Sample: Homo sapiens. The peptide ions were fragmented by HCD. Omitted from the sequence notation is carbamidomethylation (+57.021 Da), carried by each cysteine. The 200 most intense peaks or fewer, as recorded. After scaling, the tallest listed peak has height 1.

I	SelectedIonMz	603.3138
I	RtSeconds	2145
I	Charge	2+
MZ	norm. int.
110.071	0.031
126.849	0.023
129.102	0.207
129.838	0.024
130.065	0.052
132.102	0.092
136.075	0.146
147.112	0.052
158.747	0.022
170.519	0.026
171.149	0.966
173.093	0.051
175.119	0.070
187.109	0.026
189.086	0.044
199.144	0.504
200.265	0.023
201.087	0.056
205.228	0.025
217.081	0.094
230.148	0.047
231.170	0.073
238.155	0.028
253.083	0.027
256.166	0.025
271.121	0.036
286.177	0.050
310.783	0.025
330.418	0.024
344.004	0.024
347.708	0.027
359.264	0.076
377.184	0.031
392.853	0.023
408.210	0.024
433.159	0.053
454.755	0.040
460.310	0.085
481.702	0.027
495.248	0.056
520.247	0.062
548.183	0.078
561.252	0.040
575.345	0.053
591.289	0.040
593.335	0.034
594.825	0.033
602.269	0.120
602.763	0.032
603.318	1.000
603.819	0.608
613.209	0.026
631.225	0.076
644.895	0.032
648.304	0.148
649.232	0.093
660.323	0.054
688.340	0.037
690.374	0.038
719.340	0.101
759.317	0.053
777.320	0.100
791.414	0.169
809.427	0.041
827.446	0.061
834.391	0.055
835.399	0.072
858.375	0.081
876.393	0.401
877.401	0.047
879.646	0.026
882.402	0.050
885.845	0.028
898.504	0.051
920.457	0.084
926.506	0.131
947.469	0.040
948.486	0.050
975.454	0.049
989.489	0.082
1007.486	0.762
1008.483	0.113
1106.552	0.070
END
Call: VVSETN(+0.98)DTKVL
Match probability: 99%
Modifications: deamidation on N6 | Calculated monoisotopic mass: 1204.6187 Da | Mass error: -4.7 ppm | Explained intensity: 60% | Bond coverage: 10 of 10 | Source protein: Keratin, type I cytoskeletal 18 (KRT18, P05783) | Position in protein: 418-428 | Species: Homo sapiens
Interpreted peaks: 132.102 -> y1 | 231.170 -> y2 | 359.264 -> y3 | 460.310 -> y4 | 575.345 -> y5 | 690.374 -> y6 | 791.414 -> y7 | 920.457 -> y8 | 1007.486 -> y9 | 1106.552 -> y10 | 199.144 -> b2 | 286.177 -> b3 | 975.454 -> b9 | 989.489 -> y9-H2O | 495.248 -> y9-H2O^2 | 171.149 -> a2 | 947.469 -> a9 | 603.318 -> parent^2 | 187.109 -> int(VS) | 189.086 -> int(SE-CO) | 217.081 -> int(SE) | 230.148 -> int(TK) | 433.159 -> int(SETN(+0.98)) | 603.819 -> parent^2 13C | 1008.483 -> y9 13C